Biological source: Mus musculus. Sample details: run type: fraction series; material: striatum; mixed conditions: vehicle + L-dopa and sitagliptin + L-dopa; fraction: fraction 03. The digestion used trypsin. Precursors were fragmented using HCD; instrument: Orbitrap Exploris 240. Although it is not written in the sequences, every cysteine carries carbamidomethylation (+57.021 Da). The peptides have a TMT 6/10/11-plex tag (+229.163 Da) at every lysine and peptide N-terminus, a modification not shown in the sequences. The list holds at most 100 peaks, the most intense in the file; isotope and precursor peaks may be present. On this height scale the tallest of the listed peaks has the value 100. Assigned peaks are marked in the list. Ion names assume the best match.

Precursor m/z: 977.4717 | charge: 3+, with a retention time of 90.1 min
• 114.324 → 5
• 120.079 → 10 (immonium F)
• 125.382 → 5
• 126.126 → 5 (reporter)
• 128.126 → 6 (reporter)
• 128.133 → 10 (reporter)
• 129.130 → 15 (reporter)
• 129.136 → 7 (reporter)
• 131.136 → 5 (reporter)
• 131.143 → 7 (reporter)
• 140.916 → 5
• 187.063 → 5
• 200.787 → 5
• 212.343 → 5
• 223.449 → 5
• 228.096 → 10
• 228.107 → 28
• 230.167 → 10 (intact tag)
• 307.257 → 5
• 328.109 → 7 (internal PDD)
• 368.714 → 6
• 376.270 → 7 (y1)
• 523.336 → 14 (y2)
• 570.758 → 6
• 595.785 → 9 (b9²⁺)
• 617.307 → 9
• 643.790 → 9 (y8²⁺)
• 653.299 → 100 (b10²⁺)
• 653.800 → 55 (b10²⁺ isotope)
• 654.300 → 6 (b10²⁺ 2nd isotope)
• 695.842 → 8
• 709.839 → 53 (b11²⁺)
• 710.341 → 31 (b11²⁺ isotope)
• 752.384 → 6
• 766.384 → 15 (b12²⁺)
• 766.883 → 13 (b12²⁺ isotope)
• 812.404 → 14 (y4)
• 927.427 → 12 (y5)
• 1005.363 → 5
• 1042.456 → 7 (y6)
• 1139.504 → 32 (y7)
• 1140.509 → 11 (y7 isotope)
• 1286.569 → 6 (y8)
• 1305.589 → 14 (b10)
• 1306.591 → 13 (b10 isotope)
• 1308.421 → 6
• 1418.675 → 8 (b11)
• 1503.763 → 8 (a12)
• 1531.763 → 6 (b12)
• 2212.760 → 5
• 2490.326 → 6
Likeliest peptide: DRTSGTVEDDLIIFPDDCEFK
Estimated confidence: very high
Modified residues: only the fixed ones
Chemical formula: C122[13C]8H202N28[15N]2O44S
Monoisotopic mass: 2929.4421 Da
Precursor mass error: -16.7 ppm
Backbone bonds with an ion: 11 of 20
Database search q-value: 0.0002
Precursor neutral mass: 2929.393 Da
Order not shown by the fragments: D1-D9, C18-E19